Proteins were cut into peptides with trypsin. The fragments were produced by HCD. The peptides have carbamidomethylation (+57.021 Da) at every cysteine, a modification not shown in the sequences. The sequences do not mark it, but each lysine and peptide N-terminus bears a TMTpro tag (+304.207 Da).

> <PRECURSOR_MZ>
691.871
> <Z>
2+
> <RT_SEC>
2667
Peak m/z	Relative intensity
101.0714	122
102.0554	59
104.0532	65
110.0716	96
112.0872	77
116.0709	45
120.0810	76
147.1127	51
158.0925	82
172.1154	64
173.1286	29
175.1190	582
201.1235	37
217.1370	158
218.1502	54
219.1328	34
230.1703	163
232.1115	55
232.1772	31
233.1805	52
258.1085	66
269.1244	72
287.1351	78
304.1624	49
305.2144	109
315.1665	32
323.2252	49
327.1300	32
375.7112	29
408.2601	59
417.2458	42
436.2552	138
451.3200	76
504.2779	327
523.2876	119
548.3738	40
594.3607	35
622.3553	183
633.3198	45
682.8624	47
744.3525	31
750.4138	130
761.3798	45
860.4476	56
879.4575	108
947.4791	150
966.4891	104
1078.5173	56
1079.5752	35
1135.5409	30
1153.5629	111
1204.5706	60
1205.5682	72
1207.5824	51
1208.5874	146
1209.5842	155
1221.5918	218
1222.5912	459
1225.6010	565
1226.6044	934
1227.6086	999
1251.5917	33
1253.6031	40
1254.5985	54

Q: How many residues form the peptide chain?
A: 9 residues.

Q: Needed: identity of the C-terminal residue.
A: Arginine (R).

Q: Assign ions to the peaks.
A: y(1) +R (175.1190), y(2) +E (304.1624), y(3) +L (417.2458), y(4) +S (504.2779), y(5) +E (633.3198), y(6) +Q (761.3798), y(7) +V (860.4476), y(8) +S (947.4791), b(1) +M (436.2552), b(2) +S (523.2876), b(3) +V (622.3553), b(4) +Q (750.4138), b(5) +E (879.4575), b(6) +S (966.4891), b(7) +L (1079.5752), y(1)-NH3 (158.0925), y(2)-NH3 (287.1351), y(6)-NH3 (744.3525), a(1) (408.2601), a(3) (594.3607), prec-H2O++ (682.8624), internal-SVQ (315.1665), immonium Q (101.0714), immonium E (102.0554), immonium M (104.0532), immonium R-NH3 (112.0872), cleaved tag (305.2144)

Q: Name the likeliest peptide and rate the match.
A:
#1 MSVQESLER (99%)

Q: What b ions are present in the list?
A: b1, b2, b3, b4, b5, b6 and b7.